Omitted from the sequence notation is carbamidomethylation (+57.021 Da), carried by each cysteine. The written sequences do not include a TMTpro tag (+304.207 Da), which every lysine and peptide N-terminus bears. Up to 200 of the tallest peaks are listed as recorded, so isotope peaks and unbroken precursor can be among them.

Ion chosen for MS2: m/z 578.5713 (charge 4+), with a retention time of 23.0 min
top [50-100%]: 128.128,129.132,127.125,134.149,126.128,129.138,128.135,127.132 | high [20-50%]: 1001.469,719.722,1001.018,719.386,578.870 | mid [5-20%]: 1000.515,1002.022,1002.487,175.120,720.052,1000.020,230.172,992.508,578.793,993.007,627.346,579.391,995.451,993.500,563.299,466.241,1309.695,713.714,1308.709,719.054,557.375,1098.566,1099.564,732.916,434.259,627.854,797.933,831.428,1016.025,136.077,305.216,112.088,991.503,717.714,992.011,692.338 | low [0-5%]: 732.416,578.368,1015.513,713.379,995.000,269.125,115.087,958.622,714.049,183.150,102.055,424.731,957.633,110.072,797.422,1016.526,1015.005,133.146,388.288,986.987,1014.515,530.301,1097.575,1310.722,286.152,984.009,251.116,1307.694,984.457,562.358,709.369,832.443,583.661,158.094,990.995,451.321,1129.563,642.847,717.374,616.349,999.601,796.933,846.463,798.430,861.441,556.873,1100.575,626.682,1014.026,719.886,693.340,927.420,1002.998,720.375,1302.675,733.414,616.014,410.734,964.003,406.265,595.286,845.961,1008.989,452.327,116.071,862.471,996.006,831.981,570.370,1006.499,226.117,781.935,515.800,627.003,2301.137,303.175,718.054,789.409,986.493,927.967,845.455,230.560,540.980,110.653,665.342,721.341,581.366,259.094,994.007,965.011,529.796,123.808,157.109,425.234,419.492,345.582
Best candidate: EEERPLPEKEYQR, probability 0.99
Calculated mass: 2310.2465 Da
Precursor error: +4.1 ppm
Cleavages seen: 10 of 12
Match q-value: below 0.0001
Protein match: Potassium voltage-gated channel subfamily A member 1 (Kcna1, P16388)
Species: Mus musculus
Neutral mass: 2310.256 Da
Annotated peaks: y1 at 175.12; y2 at 303.18; y3 at 466.24; y4 at 595.29; y7++ at 627.35; y9++ at 732.42; y11+++ at 583.66; y12+++ at 626.68; b1 at 434.26; b2 at 563.30; b3 at 692.34; b4++ at 424.73; b6++ at 529.80; b8++ at 642.85; b10+++ at 616.01; y1-H2O at 157.11; y1-NH3 at 158.09; y2-NH3 at 286.15; b4-NH3 at 831.43; a1 at 406.27; E immonium at 102.06; R-NH3 immonium at 112.09; Y immonium at 136.08; whole tag at 305.22; reporter at 126.13; reporter at 127.13; reporter at 127.13; reporter at 128.13; reporter at 128.14; reporter at 129.13; reporter at 129.14; reporter at 133.15; reporter at 134.15; b4++ M+1 at 425.23; b10+++ M+1 at 616.35; y7++ M+1 at 627.85; b3 M+1 at 693.34; y9++ M+1 at 732.92; y9++ M+2 at 733.41

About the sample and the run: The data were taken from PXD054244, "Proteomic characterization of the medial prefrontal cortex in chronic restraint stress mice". The sample is from Mus musculus. The sample: material: medial prefrontal cortex. Protein digestion was performed with trypsin. The spectra were recorded on Orbitrap Fusion Lumos.